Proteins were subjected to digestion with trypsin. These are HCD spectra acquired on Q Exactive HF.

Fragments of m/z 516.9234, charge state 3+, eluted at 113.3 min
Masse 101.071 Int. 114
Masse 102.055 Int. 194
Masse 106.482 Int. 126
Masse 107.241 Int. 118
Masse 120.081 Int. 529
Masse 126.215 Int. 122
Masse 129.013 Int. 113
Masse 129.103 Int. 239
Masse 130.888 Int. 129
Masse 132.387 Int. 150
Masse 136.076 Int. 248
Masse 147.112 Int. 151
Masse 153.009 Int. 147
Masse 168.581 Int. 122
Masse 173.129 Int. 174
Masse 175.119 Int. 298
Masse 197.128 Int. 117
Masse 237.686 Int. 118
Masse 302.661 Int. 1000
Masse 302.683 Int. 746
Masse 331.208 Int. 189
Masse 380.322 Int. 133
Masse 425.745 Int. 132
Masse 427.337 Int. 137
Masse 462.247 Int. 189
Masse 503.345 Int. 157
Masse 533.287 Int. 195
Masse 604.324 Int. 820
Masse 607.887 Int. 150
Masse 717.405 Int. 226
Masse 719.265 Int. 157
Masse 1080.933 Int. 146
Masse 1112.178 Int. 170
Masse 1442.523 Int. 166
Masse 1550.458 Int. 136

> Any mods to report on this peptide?
No modifications to list.

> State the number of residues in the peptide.
It has 14 residues.

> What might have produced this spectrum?
ETNMNELIAAMVGR
Probability: 99%

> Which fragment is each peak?
102.055 a1 | 175.119 y1 | 302.661 y6++ | 331.208 y3 | 462.247 y4 | 533.287 y5 | 604.324 y6 | 717.405 y7 | 719.265 b6